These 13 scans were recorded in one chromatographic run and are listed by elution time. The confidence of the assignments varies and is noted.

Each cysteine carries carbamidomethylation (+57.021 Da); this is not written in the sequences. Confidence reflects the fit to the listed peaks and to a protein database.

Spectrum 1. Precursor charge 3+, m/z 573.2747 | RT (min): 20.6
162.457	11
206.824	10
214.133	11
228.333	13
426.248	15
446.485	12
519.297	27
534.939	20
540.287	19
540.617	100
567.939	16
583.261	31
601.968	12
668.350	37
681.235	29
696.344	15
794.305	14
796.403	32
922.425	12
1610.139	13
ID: RGS(+79.97)QGDIKQQNGPPR
Conf.: probable, 95%
Other contenders: none close
Error: -2.0 ppm
Protein: PDZ and LIM domain protein 5 (Pdlim5, Q8CI51)
Explained peaks:
b2: 214.133
y4: 426.248
y9^2: 519.297
y5: 540.287
parent-H3PO4^3: 540.617
b6-H3PO4: 583.261
y6: 668.350
b6: 681.235
b7-H3PO4: 696.344
b7: 794.305
y7: 796.403
b8: 922.425

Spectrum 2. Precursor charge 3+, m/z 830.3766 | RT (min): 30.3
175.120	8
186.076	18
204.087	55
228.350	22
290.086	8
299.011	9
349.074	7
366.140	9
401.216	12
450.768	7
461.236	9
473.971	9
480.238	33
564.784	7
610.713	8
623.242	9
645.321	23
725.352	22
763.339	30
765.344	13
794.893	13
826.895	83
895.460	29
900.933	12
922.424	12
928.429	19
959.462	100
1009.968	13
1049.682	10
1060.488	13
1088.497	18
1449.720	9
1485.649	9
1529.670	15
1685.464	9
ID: GKTSSPSPSSSGPDQEPVSM(+15.99)QPER via the M+1 peak
Conf.: probable, 90%
Other contenders: none close
Protein: Src-like-adapter 2 (Sla2, Q8R4L0)
Explained peaks:
y1: 175.120
y3: 401.216
b5: 461.236
y8^2: 480.238
b7: 645.321
b8-NH3: 725.352
y6: 763.339
b16^2: 765.344
y8-CH4SO: 895.460
y17^2: 922.424
y8: 959.462
b12: 1060.488
y9: 1088.497
y13: 1485.649
b16: 1529.670

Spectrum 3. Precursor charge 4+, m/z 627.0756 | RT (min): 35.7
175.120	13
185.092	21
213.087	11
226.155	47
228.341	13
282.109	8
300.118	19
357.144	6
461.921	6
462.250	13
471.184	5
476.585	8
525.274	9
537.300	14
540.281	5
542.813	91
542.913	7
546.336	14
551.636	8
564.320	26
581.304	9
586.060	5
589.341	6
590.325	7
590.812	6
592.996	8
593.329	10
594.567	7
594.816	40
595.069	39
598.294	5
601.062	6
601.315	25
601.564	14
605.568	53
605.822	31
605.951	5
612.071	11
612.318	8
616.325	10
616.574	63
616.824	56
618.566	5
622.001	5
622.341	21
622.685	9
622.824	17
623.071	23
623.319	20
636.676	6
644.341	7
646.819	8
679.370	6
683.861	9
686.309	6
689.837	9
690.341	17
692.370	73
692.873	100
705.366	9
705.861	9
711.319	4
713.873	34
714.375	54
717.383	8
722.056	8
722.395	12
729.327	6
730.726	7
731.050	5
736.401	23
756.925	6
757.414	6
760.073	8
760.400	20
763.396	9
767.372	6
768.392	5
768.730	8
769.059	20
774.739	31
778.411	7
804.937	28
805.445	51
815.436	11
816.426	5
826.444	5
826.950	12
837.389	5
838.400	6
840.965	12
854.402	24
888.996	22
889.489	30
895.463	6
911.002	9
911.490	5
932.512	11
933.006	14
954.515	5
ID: SPDGNK(+43.01)SPAPKPSDLRPGDVSGKR
Conf.: unlikely, 25%
Other contenders: SPDGNKSPAPK(+43.01)PSDLRPGDVSGKR (unlikely, 10%)
Localization is not certain.
Explained peaks under the best match:
y1: 175.120
b2: 185.092
b3-H2O: 282.109
b3: 300.118
b4: 357.144
y13^3: 461.921
b5: 471.184
y10^2: 542.813
y5: 546.336
y17^3: 592.996
y17^3 13C: 593.329
y18^3: 622.001
parent-NH3^4: 622.824
parent-NH3^4 13C: 623.071
parent-NH3^4 13C2: 623.319
y6-NH3: 644.341
y13-NH3^2: 683.861
y13^2: 692.370
y13^2 13C: 692.873
b7-H2O: 711.319
b7: 729.327
y15^2: 804.937
y15^2 13C: 805.445
y8: 815.436
y17^2: 888.996
y18^2: 932.512
y18^2 13C: 933.006
y9-NH3: 954.515

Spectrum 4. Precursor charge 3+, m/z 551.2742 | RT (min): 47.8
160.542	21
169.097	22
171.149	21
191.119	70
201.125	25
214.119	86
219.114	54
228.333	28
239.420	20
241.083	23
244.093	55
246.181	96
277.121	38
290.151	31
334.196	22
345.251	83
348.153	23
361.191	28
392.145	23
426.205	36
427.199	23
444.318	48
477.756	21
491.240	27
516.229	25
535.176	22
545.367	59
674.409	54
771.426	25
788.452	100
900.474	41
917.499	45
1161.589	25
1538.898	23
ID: AAAFEDQENETVVVK via the M+2 peak
Conf.: confident, 99%
Other contenders: none close
Protein: Talin-1 (Tln1, P26039)
Explained peaks:
internal-AF-CO: 191.119
internal-TV: 201.125
b3: 214.119
internal-AF: 219.114
internal-DQ: 244.093
y2: 246.181
internal-FE: 277.121
internal-AAF: 290.151
y3: 345.251
internal-AFE: 348.153
b4: 361.191
internal-FED: 392.145
y4: 444.318
y5: 545.367
y6: 674.409
y7-NH3: 771.426
y7: 788.452
y8-NH3: 900.474
y8: 917.499

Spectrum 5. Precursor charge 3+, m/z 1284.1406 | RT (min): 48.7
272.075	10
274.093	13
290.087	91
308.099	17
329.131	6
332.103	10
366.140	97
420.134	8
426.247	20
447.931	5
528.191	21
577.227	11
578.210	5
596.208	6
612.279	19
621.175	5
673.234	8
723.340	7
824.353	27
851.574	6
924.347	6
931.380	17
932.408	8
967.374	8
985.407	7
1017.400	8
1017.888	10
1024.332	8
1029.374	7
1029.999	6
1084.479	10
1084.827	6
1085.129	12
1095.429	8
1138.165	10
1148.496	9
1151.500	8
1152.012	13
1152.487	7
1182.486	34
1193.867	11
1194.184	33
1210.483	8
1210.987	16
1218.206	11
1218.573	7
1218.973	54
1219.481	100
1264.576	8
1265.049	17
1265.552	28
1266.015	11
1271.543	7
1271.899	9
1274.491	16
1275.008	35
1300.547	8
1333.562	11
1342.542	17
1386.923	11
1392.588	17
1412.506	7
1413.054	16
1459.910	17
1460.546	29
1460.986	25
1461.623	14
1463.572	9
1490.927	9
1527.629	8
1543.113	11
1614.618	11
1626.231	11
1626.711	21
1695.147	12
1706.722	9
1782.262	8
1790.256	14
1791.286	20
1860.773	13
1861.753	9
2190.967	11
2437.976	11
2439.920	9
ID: GNCECGSCVCVQ(+0.98)PGSYGDTCEKCPTCPDACSFK via the M+2 peak
Conf.: probable, 90%
Other contenders: none close
Explained peaks:
b3: 332.103
internal-CVC: 420.134
internal-PGSYGD: 577.227
internal-CEKC: 578.210
y5: 612.279
b5: 621.175
y7: 824.353
y8-NH3: 967.374
b9: 1024.332
y10: 1182.486
y21-NH3^2: 1210.483
y21-NH3^2 13C: 1210.987
y21^2: 1218.973
y21^2 13C: 1219.481
y22-H2O^2: 1274.491
y22-NH3^2: 1275.008
y11: 1342.542
y24^2: 1413.054
y28^2: 1614.618
y15: 1860.773

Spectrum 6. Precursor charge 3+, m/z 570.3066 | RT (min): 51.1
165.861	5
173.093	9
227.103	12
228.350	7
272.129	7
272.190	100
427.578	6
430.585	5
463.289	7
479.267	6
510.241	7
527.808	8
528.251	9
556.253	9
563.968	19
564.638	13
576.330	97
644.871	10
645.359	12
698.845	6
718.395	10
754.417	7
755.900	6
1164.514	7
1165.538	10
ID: EAAFHPEVAPDVRLR via the M+2 peak
Conf.: probable, 90%
Other contenders: none close
Protein: Talin-1 (Tln1, P26039)
Explained peaks:
a2: 173.093
internal-PE: 227.103
b3: 272.129
y4^2: 272.190
y8^2: 463.289
y12^3: 479.267
y9^2: 527.808
b5: 556.253
parent-NH3^3: 563.968
y10^2: 576.330
y11^2: 644.871
y12^2: 718.395
b11: 1164.514

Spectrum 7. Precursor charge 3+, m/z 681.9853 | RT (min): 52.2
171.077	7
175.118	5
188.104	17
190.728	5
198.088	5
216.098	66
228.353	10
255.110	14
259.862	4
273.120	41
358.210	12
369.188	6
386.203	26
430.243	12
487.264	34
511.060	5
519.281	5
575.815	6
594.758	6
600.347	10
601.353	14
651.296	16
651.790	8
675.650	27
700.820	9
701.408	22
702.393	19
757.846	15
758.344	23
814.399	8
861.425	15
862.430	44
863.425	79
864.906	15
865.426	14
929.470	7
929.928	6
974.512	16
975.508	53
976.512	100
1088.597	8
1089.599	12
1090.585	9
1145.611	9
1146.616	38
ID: QGETLNVLETGYSRCCR via the M+1 peak
Conf.: probable, 90%
Other contenders: none close
Explained peaks:
y1: 175.118
y9^2: 594.758
y10^2: 651.296
parent-H2O^3: 675.650
y11^2: 700.820
y12^2: 757.846
y12^2 13C: 758.344
y13^2: 814.399
y14^2: 864.906

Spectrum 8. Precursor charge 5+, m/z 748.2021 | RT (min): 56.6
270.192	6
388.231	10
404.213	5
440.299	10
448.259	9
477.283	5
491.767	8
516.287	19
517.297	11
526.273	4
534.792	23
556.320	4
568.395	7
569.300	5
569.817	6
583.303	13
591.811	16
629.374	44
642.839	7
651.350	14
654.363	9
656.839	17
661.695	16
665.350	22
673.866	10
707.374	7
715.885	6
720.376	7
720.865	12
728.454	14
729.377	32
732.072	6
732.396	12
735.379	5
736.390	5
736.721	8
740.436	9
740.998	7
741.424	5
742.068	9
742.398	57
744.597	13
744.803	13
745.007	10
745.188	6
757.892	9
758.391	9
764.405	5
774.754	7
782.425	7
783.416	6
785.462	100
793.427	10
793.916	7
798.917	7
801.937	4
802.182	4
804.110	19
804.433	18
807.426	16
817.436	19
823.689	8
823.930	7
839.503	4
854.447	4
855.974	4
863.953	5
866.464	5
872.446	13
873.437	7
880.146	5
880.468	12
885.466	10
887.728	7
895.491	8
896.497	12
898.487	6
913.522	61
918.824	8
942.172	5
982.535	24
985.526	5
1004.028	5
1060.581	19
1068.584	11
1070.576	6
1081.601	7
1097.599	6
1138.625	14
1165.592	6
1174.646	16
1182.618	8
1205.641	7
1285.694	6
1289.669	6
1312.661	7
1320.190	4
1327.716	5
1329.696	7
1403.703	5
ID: STQKSPATAPKPMPPRPPLPNQQFGVSLQHLQEK via the M+2 peak
Conf.: likely, 75%
Other contenders: STQKSPATAPKPMPPRPPLPN(+0.98)QQFGVSLQHLQEK via the M+1 peak (unlikely, 5%)
A deamidated peptide is hard to tell from a heavier isotope of the unmodified one.
Protein: Rho GTPase-activating protein 1 (Arhgap1, Q5FWK3)
Explained peaks under the best match:
y3: 404.213
y7^2: 448.259
y8^2: 491.767
y4: 517.297
y10^2: 569.817
y5: 654.363
b19^3: 661.695
y12^2: 707.374
b21^3: 732.072
y6-H2O: 764.405
b22^3: 774.754
y6: 782.425
y21^3: 804.110
b23^3: 817.436
b9-H2O: 854.447
b24^3: 866.464
b9: 872.446
y23^3: 880.146
b25^3: 885.466
y7: 895.491
y7 13C: 896.497
y8: 982.535
y29^3: 1068.584
y9: 1081.601
b11: 1097.599
y10: 1138.625
y21^2: 1205.641
y11: 1285.694
b25^2: 1327.716

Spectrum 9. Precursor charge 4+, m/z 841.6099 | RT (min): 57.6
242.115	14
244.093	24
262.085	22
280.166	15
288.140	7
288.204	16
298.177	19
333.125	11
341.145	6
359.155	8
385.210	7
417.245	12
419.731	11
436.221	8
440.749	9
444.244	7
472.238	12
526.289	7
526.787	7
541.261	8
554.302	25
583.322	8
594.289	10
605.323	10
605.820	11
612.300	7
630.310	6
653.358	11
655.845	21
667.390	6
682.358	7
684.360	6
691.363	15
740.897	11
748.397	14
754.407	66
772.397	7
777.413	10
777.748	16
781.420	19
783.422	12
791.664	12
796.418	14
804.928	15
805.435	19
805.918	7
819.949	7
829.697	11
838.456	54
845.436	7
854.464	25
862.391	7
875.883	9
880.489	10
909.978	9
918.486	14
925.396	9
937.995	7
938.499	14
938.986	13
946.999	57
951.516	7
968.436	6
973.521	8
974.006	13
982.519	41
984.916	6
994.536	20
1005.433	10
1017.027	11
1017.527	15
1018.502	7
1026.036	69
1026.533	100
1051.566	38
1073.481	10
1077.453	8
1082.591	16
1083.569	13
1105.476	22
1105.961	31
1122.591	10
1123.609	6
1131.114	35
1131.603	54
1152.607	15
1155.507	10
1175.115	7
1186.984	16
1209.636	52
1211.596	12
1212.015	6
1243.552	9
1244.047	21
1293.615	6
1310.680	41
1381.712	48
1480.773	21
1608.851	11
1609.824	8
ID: TCAQEGMVLYGWTDHSACRPACPAGM(+15.99)EYK via the M+1 peak
Conf.: possible, 40%
Other contenders: none close
Explained peaks:
b2: 262.085
b3: 333.125
y20^3: 791.664
y22^3: 862.391
y15^2: 875.883
y19^2: 1105.476
y20^2: 1186.984
y21^2: 1243.552
y21^2 13C: 1244.047

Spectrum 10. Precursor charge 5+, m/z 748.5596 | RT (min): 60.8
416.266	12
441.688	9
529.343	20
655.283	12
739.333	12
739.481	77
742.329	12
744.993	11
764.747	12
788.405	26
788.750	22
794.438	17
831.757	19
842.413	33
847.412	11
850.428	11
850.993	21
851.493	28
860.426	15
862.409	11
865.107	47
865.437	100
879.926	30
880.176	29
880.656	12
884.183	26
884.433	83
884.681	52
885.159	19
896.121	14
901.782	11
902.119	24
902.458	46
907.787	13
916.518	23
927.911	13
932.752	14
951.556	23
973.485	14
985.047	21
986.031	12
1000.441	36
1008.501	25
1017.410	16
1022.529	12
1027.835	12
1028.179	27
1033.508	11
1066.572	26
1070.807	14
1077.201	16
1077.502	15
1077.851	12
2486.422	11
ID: GM(+15.99)PAHFSDSAQTEACYHMLSRPQPAPDPLLLQR via the M+1 peak
Conf.: probable, 85%
Other contenders: none close
Protein: Fermitin family homolog 3 (Fermt3, Q8K1B8)
Explained peaks:
y3: 416.266
y4: 529.343
internal-PAHFSD: 655.283
y6: 739.481
y20^3: 788.405
y14^2: 794.438
y15^2: 850.993
y15^2 13C: 851.493
y22^3: 865.107
y22^3 13C: 865.437
y23^3: 907.787
y16^2: 916.518
y8: 951.556
y17^2: 985.047
b27^3: 1000.441
b10: 1017.410
y27^3: 1027.835
y18^2: 1066.572

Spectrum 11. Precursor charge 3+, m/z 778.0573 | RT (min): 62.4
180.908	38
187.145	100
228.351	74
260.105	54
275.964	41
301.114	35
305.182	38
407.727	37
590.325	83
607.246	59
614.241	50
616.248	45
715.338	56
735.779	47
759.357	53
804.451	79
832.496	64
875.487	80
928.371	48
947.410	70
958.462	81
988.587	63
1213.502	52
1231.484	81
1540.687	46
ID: VCIDSEHSSDTLLATLNK(+43.01)TGK
Conf.: possible, 40%
Other contenders: none close
Explained peaks:
b2: 260.105
y3: 305.182
y5: 590.325
b11-H2O^2: 607.246
b11^2: 616.248
y7: 804.451
y8: 875.487
b8: 928.371
y9: 988.587
b11: 1231.484

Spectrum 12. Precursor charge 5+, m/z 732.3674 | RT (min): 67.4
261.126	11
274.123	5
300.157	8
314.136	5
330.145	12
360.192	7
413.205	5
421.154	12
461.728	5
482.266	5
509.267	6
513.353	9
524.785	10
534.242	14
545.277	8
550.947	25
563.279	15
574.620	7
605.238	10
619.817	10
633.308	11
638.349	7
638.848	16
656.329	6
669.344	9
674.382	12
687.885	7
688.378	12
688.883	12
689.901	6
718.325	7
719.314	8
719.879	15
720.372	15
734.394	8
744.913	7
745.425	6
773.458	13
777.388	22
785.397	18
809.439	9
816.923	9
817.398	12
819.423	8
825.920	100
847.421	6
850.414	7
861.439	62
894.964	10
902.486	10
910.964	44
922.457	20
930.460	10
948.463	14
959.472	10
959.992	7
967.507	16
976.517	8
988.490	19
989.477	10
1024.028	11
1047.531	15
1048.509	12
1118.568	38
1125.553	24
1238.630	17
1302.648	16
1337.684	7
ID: AVEFKVVETDPSPYCIVAPDTVIHCEGEPIKR via the M+2 peak
Conf.: confident, 99%
Other contenders: none close
Protein: Transitional endoplasmic reticulum ATPase (Vcp, Q01853)
Explained peaks:
internal-PY: 261.126
internal-CI: 274.123
b3: 300.157
internal-TDP: 314.136
internal-PDTV: 413.205
internal-PYC: 421.154
y4: 513.353
internal-PYCI: 534.242
y14^3: 550.947
y9^2: 563.279
y15^3: 574.620
internal-PSPYC: 605.238
y10^2: 619.817
internal-PYCIV: 633.308
y11^2: 669.344
b6: 674.382
internal-PSPYCI: 718.325
y12^2: 719.879
b7: 773.458
y13^2: 777.388
y20^3: 785.397
y14-H2O^2: 816.923
y14-NH3^2: 817.398
y14^2: 825.920
y15^2: 861.439
b8: 902.486
y16^2: 910.964
b17-NH3^2: 959.472
y17^2: 967.507
y8: 988.490
y18^2: 1047.531
b28^3: 1048.509
b10: 1118.568
y9: 1125.553
y10: 1238.630
b12: 1302.648
y11: 1337.684

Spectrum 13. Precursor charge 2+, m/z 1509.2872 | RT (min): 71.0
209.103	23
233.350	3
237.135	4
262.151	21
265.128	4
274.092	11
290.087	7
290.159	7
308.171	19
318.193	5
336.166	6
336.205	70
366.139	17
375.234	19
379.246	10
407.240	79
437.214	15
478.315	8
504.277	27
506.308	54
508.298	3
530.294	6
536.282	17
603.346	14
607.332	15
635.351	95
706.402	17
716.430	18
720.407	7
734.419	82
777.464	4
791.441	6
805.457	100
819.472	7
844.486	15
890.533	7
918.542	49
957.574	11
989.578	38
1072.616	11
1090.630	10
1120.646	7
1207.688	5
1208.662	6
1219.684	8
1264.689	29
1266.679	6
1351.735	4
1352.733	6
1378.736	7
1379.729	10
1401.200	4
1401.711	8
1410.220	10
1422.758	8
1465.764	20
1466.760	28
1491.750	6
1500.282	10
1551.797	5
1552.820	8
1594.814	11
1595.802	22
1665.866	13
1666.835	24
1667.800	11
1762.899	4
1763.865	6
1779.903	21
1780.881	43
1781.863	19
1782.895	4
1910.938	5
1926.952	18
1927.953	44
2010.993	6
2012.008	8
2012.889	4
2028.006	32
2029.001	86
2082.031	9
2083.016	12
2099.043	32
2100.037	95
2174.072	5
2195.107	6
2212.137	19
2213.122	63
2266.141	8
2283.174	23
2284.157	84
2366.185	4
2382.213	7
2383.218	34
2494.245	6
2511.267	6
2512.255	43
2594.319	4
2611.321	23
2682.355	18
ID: VVHAVEVALATFNAESN(+0.98)GSYLQLVEISR
Conf.: likely, 65%
Other contenders: none close
Explained peaks:
internal-HA: 209.103
internal-VH: 237.135
y2: 262.151
internal-VHA: 308.171
b3-H2O: 318.193
b3: 336.205
y3: 375.234
a4: 379.246
b4: 407.240
internal-HAVE: 437.214
a5: 478.315
y4: 504.277
b5: 506.308
y5: 603.346
b6: 635.351
y6: 716.430
b7: 734.419
a8: 777.464
b8: 805.457
y7: 844.486
b9: 918.542
y8: 957.574
b10: 989.578
b11-H2O: 1072.616
b11: 1090.630
y9: 1120.646
y10: 1207.688
b12-H2O: 1219.684
y11: 1264.689
b13: 1351.735
b13 13C: 1352.733
y12: 1379.729
y26-H2O^2: 1401.200
y26-NH3^2: 1401.711
y26^2: 1410.220
b14: 1422.758
y13: 1466.760
parent-H2O^2: 1500.282
b15: 1551.797
y14: 1595.802
y15: 1666.835
y16-NH3: 1763.865
y16: 1780.881
y17-NH3: 1910.938
y17: 1927.953
y18-H2O: 2010.993
y18-H2O 13C: 2012.008
y18: 2029.001
y19-H2O: 2082.031
y19-NH3: 2083.016
y19: 2100.037
b21: 2174.072
y20-H2O: 2195.107
y20: 2213.122
y21-H2O: 2266.141
y21: 2284.157
y22-NH3: 2366.185
y22: 2383.218
y23-H2O: 2494.245
y23: 2512.255
y24-NH3: 2594.319
y24: 2611.321
y25: 2682.355

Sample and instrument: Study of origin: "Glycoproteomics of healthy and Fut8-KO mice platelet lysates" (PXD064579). The sample was taken from Mus musculus. Platelet lysate proteins reduced, alkylated, trypsin digested, desalted on R3-C18 SPE, glycopeptides enriched by ZIC-HILIC-C8 SPE; nanoLC C18 75 min gradient, Orbitrap Exploris 480 positive mode DDA top10 HCD. The sample was digested using trypsin. Instrument: Orbitrap Exploris 480; fragmentation: HCD.